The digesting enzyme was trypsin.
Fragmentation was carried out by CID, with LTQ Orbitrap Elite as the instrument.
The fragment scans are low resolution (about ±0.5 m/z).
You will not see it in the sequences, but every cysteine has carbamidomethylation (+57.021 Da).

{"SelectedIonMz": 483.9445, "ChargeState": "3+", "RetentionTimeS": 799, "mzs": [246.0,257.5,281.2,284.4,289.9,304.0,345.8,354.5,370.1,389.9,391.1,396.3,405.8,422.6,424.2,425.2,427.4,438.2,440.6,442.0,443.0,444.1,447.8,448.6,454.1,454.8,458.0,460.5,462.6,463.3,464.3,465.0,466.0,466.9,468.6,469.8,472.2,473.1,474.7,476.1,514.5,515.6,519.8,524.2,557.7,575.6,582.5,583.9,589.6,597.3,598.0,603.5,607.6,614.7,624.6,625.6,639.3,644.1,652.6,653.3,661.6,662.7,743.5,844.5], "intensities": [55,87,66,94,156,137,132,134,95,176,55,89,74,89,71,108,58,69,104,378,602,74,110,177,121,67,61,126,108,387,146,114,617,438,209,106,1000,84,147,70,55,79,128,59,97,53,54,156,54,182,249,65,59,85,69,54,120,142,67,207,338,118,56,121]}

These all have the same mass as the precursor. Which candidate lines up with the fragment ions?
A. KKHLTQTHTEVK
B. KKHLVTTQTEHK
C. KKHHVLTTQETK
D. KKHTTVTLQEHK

B: KKHLVTTQTEHK. b and y ions matched to peaks: 7 for A, 15 for B, 11 for C and 9 for D.

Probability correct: 0.99
Assignments: 304.0 (b5^2), 354.5 (b6^2), 422.6 (y7^2), 472.2 (y8^2), 519.8 (b9^2 or y9-18^2), 583.9 (b10^2), 597.3 (y10^2), 661.6 (y11^2), 743.5 (y6), 844.5 (y7)